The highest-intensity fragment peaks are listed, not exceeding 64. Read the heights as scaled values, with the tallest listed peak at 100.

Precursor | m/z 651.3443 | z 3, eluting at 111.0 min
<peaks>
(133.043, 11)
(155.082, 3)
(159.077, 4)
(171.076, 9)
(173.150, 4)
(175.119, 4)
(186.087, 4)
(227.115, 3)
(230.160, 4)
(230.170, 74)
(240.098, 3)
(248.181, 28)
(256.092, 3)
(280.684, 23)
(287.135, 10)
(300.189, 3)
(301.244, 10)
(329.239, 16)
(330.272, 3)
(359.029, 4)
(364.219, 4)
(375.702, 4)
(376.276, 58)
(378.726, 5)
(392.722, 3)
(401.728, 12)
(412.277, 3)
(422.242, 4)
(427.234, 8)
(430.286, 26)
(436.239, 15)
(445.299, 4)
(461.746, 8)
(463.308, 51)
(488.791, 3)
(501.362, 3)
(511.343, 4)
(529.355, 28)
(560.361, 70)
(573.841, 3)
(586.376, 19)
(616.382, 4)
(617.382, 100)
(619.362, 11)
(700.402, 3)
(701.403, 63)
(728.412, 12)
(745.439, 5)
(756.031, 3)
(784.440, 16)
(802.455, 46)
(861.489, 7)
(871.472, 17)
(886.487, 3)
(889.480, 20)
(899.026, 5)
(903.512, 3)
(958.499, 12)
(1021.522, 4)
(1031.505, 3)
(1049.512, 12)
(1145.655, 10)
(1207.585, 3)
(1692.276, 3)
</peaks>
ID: (tmt)-VTVGDTSC(cam)TGQGPSK(tmt)
ID confidence: 85%
Other contenders: (tmt)-VTVGDTSC(cam)GTQGPSK(tmt), 15%
Precursor mass error: +1.2 ppm | Share of listed intensity explained: 80% | From protein: RISC-loading complex subunit TARBP2 (TARBP2, Q15633) | Residues: 66-80 | Observed mass: 1951.011 Da
Peak annotations (first sequence):
376.276 → y1+ +K(tmt)
463.308 → y2+ +S
560.361 → y3+ +P
280.684 → y3++
617.382 → y4+ +G
745.439 → y5+ +Q
903.512 → y7+ +TG
329.239 → b1+ +(tmt)-V
430.286 → b2+ +T
529.355 → b3+ +V
586.376 → b4+ +G
701.403 → b5+ +D
802.455 → b6+ +T
889.480 → b7+ +S
1049.512 → b8+ +C(cam)
1207.585 → b10+ +TG
445.299 → y2-H2O+
300.189 → y4-H2O++
728.412 → y5-NH3+
364.219 → y5-H2O++
886.487 → y7-NH3+
412.277 → b2-H2O+
511.343 → b3-H2O+
784.440 → b6-H2O+
871.472 → b7-H2O+
1031.505 → b8-H2O+
301.244 → a1+
501.362 → a3+
861.489 → a7+
1021.522 → a8+
155.082 → int. GP
159.077 → int. TG
186.087 → int. GQ
287.135 → int. TGQ
133.043 → Imm-C(cam)
230.170 → tag ion

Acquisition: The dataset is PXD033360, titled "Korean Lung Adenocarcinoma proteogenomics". The sample was prepared from Homo sapiens. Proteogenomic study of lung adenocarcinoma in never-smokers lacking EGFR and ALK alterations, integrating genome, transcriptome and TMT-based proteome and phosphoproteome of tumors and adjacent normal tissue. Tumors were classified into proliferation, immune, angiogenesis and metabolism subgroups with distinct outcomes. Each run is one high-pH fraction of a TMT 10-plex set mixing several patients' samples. Proteolysis: trypsin. Instrument used: Q Exactive. Fragmentation used: HCD.